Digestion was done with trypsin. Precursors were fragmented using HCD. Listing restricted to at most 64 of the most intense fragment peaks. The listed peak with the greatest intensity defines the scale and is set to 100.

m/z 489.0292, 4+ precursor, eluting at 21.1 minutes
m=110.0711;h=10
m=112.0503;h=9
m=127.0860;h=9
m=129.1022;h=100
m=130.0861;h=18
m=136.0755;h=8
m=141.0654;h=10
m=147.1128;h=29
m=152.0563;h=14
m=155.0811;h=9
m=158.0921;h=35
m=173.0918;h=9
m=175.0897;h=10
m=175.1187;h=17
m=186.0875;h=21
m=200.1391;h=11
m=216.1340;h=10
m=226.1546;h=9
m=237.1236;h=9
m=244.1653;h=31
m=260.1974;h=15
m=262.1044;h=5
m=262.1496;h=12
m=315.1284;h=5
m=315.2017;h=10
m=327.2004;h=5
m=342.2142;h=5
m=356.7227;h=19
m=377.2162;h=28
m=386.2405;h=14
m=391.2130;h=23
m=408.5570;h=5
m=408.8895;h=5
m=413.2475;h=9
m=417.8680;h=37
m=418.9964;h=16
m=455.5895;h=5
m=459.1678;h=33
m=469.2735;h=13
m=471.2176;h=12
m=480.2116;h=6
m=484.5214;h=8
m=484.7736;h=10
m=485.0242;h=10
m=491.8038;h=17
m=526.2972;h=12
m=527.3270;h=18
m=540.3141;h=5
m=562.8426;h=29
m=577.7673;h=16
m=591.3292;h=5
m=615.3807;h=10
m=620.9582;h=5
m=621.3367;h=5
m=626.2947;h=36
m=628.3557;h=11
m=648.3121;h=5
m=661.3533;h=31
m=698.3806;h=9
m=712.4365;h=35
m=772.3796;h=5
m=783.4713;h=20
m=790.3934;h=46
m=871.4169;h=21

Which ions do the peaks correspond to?
147.1128 -> y1; 244.1653 -> y2; 315.2017 -> y3; 386.2405 -> y4; 615.3807 -> y6; 712.4365 -> y7; 356.7227 -> y7(2+); 783.4713 -> y8; 491.8038 -> y10(2+); 527.3270 -> y11(2+); 562.8426 -> y12(2+); 628.3557 -> y13(2+); 526.2972 -> b5; 698.3806 -> b7; 621.3367 -> b13(2+); 129.1022 -> y1-H2O; 130.0861 -> y1-NH3; 226.1546 -> y2-H2O; 661.3533 -> b14-NH3(2+); 155.0811 -> a2; 484.5214 -> parent-H2O(4+); 484.7736 -> parent-NH3(4+); 327.2004 -> int PTK; 342.2142 -> int AAAK; 469.2735 -> int PTKAA; 485.0242 -> parent-NH3(4+)+i

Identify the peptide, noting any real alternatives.
[Gln->pyro-Glu]-QASKKTAMAAAKAPTKAAPK - 0.99

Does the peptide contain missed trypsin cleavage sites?
4 found, after K4, K5, K12 and K16.